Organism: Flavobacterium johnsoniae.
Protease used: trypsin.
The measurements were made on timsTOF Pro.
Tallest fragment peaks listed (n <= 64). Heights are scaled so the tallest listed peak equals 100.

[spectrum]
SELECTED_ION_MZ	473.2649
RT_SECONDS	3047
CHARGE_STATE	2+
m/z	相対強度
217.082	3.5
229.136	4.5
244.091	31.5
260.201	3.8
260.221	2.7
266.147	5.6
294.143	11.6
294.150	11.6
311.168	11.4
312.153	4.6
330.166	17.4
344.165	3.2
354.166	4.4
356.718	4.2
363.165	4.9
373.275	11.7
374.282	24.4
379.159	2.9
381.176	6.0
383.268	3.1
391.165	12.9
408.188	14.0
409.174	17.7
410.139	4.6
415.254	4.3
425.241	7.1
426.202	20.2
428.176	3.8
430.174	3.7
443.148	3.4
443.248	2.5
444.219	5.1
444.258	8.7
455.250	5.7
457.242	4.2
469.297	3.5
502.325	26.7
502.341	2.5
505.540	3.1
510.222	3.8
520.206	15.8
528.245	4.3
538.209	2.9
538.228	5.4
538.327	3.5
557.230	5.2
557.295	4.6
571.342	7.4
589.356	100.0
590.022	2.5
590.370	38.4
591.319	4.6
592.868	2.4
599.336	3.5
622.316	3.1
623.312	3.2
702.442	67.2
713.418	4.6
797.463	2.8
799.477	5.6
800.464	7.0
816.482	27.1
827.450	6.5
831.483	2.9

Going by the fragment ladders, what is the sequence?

Precursor neutral mass is 944.515 Da (m/z 473.2649, charge state 2+).

y-ion ladder, read starting at the C-terminus, from H2O plus a proton (19.018):
y2 260.201: +241.183 = a gap that fits K + L/I (order open)
y3 373.275: +113.074 = L/I
y4 502.325: +129.050 = E
y5 589.356: +87.031 = S
y6 702.442: +113.086 = L/I
y7 816.482: +114.040 = N
How far from the last y ion to MH+? 129.04 = E

From these steps alone: ENLSEL[241.183 Da]. L is written for L/I.

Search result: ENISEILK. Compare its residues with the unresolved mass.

LK accounts for the 241.183 gap (calc. 241.179).
Its calculated mass is 944.518 Da, and the precursor gives 944.515.

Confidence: 99%
Peak identities: 217.082 (int(SE)), 244.091 (b2), 260.201 (y2), 330.166 (int(ISE)), 373.275 (y3), 426.202 (b4-H2O), 443.248 (int(ISEI)), 502.325 (y4), 571.342 (y5-H2O), 589.356 (y5), 702.442 (y6), 816.482 (y7)